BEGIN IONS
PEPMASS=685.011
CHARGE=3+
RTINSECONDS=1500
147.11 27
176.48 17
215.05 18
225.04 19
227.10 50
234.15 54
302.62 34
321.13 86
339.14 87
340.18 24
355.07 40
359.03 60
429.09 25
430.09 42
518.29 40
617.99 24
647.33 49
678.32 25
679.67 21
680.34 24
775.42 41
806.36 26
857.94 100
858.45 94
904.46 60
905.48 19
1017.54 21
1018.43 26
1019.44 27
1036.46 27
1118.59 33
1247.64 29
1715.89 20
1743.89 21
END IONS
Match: SNHPEIQETIEKEGQVSK
Conf.: 99%
Mods: none | Calculated mass: 2052.0124 Da
Peak labels: 147.11: y1 | 227.10: internal PE | 234.15: y2 | 321.13: b3-H2O | 339.14: b3 | 340.18: internal PEI | 518.29: y5 | 617.99: y16(3+) | 647.33: y6 | 678.32: b6 | 775.42: y7 | 806.36: b7 | 857.94: y15(2+) | 904.46: y8 | 1017.54: y9 | 1018.43: b9-H2O | 1019.44: b9-NH3 | 1036.46: b9 | 1118.59: y10 | 1247.64: y11

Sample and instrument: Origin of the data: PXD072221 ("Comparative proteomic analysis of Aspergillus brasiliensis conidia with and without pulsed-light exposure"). This sample is of Aspergillus brasiliensis CBS 101740 origin. The sample: strain: CBS 101740; material: conidia; treatment: pulsed light; dose: 1.24 J/cm2. Proteins were digested with trypsin. The peptides were measured on Q Exactive HF.